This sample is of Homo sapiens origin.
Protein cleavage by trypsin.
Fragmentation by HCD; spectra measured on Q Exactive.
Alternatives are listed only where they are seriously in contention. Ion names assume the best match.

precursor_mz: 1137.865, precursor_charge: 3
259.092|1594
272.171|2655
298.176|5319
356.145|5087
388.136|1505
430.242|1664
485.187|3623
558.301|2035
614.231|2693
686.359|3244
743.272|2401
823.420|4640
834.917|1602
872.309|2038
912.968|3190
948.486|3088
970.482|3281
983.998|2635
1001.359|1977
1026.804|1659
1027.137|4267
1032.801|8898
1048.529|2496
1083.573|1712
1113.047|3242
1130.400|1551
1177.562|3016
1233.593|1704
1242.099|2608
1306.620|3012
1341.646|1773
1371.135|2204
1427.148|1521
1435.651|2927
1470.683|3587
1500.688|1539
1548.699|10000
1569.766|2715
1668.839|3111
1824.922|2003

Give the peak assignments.
ion	m/z
EE internal	259.092
y2	272.171
b3-H2O	298.176
PEE internal	356.145
EEE internal	388.136
y4	430.242
PEEE internal	485.187
y5	558.301
PEEEE internal	614.231
y6	686.359
PEEEEE internal	743.272
y7	823.420
y14++	834.917
y16++	912.968
y17++	948.486
y8	970.482
y18++	983.998
y27+++	1032.801
y19++	1048.529
y9	1083.573
y20++	1113.047
y21++	1177.562
y22-NH3++	1233.593
y22++	1242.099
y23++	1306.620
y11	1341.646
y24++	1371.135
y25-NH3++	1427.148
y25++	1435.651
y12	1470.683
y27++	1548.699
y13	1569.766
y14	1668.839
y16	1824.922

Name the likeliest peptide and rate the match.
{"TTIPEEEEEEEEAAGVVVEEELFHQQGTPR": "very high, 99%"}